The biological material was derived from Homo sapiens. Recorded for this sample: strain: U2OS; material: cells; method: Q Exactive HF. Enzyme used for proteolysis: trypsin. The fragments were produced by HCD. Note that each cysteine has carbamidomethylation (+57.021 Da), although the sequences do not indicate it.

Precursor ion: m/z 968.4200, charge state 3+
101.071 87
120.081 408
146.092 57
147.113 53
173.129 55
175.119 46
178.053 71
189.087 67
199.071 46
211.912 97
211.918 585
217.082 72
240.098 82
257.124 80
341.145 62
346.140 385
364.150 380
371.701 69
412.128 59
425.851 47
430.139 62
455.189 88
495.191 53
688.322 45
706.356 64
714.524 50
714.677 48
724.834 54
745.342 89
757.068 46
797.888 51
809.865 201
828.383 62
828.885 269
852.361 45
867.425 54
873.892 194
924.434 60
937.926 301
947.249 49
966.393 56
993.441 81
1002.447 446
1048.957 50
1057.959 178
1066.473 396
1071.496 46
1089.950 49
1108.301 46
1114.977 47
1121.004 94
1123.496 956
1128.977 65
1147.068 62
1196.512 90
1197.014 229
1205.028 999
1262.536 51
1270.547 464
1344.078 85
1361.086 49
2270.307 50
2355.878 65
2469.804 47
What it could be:
- DTFMYNQEQQENSAESMQPQRGER - near certain
Modified residues: none | Calculated mass: 2902.2246 Da | Explained intensity: 70% | Protein's organism: Homo sapiens
Fragment ions: 1205.028: y20++, 1123.496: y19++, 1270.547: y21++, 1002.447: y17++, 120.081: imm(F), 1066.473: y18++, 346.140: b3-H2O, 364.150: b3, 937.926: y16++, 1197.014: y20-NH3++ isotope, 809.865: y14++, 873.892: y15++, 1057.959: y18-NH3++, 1196.512: y20-NH3++, 745.342: y13++, 101.071: imm(Q), 1344.078: y22++, 993.441: y17-H2O++, 257.124: internal QQ, 217.082: b2, 371.701: y6++, 189.087: a2, 495.191: b4, 1114.977: y19-NH3++, 199.071: b2-H2O, 175.119: y1, 1071.496: y9-NH3, 688.322: y12++